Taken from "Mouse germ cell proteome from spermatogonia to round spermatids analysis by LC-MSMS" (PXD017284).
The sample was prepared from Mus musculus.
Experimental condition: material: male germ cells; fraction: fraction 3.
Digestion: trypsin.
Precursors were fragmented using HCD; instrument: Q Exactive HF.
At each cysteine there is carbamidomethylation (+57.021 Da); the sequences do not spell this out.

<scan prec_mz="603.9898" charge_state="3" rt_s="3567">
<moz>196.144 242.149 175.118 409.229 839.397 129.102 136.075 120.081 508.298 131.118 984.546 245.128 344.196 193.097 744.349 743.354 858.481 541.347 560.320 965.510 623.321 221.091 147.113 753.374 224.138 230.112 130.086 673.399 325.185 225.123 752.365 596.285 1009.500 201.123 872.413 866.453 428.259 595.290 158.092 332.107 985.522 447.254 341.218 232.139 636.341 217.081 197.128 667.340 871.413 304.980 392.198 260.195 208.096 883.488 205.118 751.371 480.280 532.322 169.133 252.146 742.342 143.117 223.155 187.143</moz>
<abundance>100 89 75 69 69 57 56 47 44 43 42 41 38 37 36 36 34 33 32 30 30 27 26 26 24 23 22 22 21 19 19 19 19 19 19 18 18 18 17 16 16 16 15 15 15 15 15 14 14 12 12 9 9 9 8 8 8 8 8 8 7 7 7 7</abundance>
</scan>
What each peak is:
  120.081 imm(F)
  158.092 y1-NH3
  175.118 y1
  205.118 y3(2+)
  332.107 SED internal
  341.218 QVL internal
  392.198 y3-NH3
  409.229 y3
  508.298 y4
  532.322 a5
  560.320 b5
  623.321 y5
  673.399 b6
  752.365 y6
  839.397 y7
  858.481 b8
  1009.500 y9
Peptide call: KGFQVLQGISEDVPHR
Est. probability: 99%
Modifications: none; Formula: C80H128N24O24; Matched intensity: 32%; Cleavages seen: 10 of 15; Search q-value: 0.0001; Species: Mus musculus